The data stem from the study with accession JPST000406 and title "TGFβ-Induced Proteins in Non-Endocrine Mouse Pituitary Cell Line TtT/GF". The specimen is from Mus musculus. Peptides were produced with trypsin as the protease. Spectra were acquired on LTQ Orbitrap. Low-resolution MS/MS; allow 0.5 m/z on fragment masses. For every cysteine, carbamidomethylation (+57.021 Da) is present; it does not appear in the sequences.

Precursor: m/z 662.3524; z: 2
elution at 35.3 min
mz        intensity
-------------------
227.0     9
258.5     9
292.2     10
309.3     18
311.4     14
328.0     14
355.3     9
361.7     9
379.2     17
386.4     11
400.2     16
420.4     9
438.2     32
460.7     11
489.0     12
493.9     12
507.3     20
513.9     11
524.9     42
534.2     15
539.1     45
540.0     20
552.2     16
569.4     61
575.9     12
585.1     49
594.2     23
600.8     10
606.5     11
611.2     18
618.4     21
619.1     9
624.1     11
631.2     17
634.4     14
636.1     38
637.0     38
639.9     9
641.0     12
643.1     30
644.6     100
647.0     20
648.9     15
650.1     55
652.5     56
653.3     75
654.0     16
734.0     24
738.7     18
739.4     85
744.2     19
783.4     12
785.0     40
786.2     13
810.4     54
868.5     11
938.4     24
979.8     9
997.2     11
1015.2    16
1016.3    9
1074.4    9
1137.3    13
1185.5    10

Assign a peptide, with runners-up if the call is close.
SVAQQASLTEQR(+6) [99%]

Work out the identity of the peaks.
309.3 is y2, 438.2 is y3, 539.1 is y4, 652.5 is y5, 739.4 is y6, 810.4 is y7, 938.4 is y8, 569.4 is y10(2+), 386.4 is b4, 585.1 is b6, 634.4 is y5-H2O, 868.5 is b9-H2O, 653.3 is prec-H2O(2+), 540.0 is y4+i

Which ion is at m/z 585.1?
It is b6 at m/z 585.1: the first 6 residues (SVAQQA), charge 1+.

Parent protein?
Rap1 GTPase-GDP dissociation stimulator 1 (Rap1gds1, E9Q912), residues 591 to 602.

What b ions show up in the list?
b4 and b6.

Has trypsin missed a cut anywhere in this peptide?
No.